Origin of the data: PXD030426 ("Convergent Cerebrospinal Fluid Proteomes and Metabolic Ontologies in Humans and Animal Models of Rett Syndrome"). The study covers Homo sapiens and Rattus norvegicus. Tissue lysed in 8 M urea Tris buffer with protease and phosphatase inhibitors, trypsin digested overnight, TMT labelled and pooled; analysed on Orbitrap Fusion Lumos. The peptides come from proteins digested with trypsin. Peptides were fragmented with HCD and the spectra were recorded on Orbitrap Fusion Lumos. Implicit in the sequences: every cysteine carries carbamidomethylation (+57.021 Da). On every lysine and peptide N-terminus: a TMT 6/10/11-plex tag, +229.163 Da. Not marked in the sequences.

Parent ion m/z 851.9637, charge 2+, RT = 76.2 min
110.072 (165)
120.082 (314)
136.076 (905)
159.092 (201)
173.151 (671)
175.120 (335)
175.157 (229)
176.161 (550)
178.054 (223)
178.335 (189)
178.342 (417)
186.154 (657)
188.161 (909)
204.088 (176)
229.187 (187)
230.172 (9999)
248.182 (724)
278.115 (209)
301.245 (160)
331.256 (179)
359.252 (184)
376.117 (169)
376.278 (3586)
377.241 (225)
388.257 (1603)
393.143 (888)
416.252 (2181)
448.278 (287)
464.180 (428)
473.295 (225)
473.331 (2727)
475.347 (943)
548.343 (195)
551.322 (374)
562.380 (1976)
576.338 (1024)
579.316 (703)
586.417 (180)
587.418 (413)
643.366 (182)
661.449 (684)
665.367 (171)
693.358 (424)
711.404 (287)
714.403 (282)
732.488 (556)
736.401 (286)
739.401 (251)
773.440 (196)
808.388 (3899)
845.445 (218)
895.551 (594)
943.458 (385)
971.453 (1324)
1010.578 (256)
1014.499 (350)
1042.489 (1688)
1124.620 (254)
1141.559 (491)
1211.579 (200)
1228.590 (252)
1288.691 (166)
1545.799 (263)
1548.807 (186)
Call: WYNDYAVSVK - near certain
Mass error: -0.2 ppm
Bond coverage: 9 of 9
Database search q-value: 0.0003
Protein: Immunoglobulin heavy variable 6-1 (IGHV6-1, A0A0B4J1U7)
Measured neutral mass: 1701.913 Da
Marked peaks: 376.278 = y(1), 475.347 = y(2), 562.380 = y(3), 661.449 = y(4), 732.488 = y(5), 895.551 = y(6), 448.278 = y(6)^2, 1010.578 = y(7), 1124.620 = y(8), 416.252 = b(1), 579.316 = b(2), 693.358 = b(3), 808.388 = b(4), 971.453 = b(5), 1042.489 = b(6), 1141.559 = b(7), 1228.590 = b(8), 359.252 = y(1)-NH3, 388.257 = a(1), 551.322 = a(2), 665.367 = a(3), 943.458 = a(5), 1014.499 = a(6), 278.115 = internal-YN, 393.143 = internal-YND, 464.180 = internal-NDYA, 136.076 = immonium Y, 159.092 = immonium W, 230.172 = whole tag